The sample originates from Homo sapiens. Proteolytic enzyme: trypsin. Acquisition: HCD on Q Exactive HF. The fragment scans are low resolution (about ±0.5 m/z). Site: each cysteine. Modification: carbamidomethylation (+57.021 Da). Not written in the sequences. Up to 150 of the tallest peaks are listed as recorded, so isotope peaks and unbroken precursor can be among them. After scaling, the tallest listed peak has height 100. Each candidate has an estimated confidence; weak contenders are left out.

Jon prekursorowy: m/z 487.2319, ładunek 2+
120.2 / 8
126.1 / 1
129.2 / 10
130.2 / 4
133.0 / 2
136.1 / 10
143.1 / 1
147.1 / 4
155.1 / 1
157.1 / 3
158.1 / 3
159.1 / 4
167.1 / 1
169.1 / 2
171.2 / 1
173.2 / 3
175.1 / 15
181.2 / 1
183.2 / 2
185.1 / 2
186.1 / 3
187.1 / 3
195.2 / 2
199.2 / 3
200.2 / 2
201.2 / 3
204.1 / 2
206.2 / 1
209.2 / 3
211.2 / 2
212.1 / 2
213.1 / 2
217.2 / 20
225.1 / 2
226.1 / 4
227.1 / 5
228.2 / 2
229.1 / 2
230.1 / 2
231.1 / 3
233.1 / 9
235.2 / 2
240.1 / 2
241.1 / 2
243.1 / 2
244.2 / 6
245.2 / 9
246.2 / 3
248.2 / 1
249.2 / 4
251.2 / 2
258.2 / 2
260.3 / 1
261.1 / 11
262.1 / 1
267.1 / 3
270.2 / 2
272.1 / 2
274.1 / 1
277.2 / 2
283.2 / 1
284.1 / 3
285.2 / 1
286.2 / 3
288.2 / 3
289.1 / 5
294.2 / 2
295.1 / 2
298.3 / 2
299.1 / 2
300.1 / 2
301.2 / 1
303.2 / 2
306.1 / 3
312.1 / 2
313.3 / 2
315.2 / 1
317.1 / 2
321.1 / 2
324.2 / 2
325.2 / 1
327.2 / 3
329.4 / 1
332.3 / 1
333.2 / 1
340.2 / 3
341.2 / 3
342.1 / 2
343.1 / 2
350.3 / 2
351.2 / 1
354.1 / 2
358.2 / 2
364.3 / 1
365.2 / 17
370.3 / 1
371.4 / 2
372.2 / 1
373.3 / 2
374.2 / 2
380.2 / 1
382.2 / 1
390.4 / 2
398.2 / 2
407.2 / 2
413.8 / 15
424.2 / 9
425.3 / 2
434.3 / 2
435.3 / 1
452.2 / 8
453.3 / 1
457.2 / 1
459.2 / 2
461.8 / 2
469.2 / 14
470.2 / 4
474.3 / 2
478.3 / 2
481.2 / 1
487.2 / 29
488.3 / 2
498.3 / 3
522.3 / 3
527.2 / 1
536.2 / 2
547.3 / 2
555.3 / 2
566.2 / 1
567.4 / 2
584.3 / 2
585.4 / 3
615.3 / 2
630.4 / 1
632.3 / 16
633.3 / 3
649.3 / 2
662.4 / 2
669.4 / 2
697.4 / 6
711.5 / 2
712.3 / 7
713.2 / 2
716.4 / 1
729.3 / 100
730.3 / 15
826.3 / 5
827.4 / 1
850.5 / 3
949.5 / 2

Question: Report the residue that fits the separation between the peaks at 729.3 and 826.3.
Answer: A difference of 97.0 is observed; it matches proline (P), residue mass 97.1.

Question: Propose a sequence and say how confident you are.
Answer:
1. FPPYYMR - probable, 90%

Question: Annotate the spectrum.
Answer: y1 (175.1), y2 (306.1), y3 (469.2), y4 (632.3), y5 (729.3), y5(2+) (365.2), y6 (826.3), y6(2+) (413.8), b2 (245.2), y1-H2O (157.1), y1-NH3 (158.1), y2-NH3 (289.1), y3-NH3 (452.2), y4-NH3 (615.3), y5-NH3 (712.3), b2-H2O (227.1), b3-H2O (324.2), a2 (217.2), imm. Y (136.1), y3-NH3 13C (453.3), y3 13C (470.2), y4 13C (633.3), y5-NH3 13C (713.2), y5 13C (730.3), y6 13C (827.4)